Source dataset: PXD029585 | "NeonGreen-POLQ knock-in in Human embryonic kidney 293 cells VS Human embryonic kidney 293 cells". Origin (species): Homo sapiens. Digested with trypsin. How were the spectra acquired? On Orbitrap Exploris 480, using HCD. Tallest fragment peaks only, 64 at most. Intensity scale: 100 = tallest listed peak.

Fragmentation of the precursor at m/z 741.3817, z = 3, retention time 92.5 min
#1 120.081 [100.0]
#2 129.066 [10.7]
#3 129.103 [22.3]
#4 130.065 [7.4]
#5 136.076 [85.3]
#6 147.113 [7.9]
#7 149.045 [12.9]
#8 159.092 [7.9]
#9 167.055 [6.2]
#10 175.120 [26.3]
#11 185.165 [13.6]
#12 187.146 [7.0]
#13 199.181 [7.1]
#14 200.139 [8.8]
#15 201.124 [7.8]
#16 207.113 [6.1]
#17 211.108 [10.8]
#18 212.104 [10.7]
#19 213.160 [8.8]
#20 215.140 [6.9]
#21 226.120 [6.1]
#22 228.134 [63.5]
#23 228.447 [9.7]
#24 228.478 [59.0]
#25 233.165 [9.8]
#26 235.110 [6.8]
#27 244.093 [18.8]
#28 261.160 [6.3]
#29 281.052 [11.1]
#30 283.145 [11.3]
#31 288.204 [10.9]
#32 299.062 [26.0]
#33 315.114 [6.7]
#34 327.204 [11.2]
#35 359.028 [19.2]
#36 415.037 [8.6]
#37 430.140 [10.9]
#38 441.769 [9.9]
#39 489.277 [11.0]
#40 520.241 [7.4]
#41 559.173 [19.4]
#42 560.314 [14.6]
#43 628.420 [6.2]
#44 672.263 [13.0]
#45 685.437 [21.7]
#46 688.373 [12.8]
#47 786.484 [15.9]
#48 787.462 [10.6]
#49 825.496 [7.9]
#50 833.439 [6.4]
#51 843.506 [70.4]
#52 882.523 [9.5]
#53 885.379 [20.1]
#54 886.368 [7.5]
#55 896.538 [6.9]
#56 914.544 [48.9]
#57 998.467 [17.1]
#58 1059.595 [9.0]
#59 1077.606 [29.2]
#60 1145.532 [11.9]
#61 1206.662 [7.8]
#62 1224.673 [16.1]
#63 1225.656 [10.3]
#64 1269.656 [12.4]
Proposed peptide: VQVPNCDEIFYAGTGNLLLR [0.99]
Modified residues: none | Elemental formula: C99H156N26O30S | Theoretical neutral mass: 2221.1201 Da | Matched intensity: 62% | From protein: Coatomer subunit alpha (COPA, P53621) | Residues: 448-467 | Protein's organism: Homo sapiens | Stretches of unproven order: V1-Q2, P4-E8, N16-L18
Identified fragments:
175.120	y1+
288.204	y2+
628.420	y5+
685.437	y6+
786.484	y7+
843.506	y8+
914.544	y9+
1077.606	y10+
1224.673	y11+
228.134	b2+
327.204	b3+
885.379	b8+
998.467	b9+
1145.532	b10+
825.496	y8-H2O+
896.538	y9-H2O+
1059.595	y10-H2O+
1206.662	y11-H2O+
211.108	b2-NH3+
200.139	a2+
129.066	internal-AG
207.113	internal-YA-CO
212.104	internal-PN
233.165	internal-IF-CO
235.110	internal-YA
261.160	internal-IF
315.114	internal-PNC
430.140	internal-PNCD
672.263	internal-PNCDEI
120.081	immonium F
136.076	immonium Y